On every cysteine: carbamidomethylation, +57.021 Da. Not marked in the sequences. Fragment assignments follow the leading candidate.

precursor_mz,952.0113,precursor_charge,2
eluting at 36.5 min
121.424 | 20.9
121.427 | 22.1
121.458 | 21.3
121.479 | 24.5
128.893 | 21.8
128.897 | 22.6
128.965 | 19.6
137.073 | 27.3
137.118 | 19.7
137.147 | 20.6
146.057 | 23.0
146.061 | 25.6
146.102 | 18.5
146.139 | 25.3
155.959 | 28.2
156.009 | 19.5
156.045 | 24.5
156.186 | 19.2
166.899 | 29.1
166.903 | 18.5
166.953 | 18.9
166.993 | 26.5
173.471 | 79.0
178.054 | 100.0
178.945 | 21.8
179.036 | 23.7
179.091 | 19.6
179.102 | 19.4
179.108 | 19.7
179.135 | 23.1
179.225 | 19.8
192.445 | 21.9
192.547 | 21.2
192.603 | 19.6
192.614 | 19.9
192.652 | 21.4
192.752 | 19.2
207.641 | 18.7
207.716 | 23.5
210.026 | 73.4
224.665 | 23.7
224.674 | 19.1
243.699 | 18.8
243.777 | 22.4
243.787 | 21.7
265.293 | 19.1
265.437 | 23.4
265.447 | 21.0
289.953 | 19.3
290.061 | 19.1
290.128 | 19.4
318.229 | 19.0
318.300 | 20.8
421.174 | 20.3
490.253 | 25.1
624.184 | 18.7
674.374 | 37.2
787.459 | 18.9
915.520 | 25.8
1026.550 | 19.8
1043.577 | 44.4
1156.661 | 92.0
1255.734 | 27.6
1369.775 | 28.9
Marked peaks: b4 (421.174) | y4 (490.253) | y6 (674.374) | y7 (787.459) | y8 (915.520) | y9-NH3 (1026.550) | y9 (1043.577) | y10 (1156.661) | y11 (1255.734) | y12 (1369.775)
Proposed peptide: FGTDLNVLQQLALDVEK
Confidence in the match: 0.99
Theoretical neutral mass: 1902.0098 Da; Mass error: -0.9 ppm; Organism: Kuenenia stuttgartiensis; Specificity: one end was not made by the enzyme

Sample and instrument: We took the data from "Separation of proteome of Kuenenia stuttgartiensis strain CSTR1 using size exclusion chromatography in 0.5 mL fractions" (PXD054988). The origin of the sample is Candidatus Kuenenia stuttgartensis. The sample: run type: fraction series; strain: CSTR1; material: cell extract; extract: size exclusion fraction F3 (0.5 mL); fraction: F3. Digested with trypsin. Instrument = Orbitrap Fusion; fragmentation = HCD.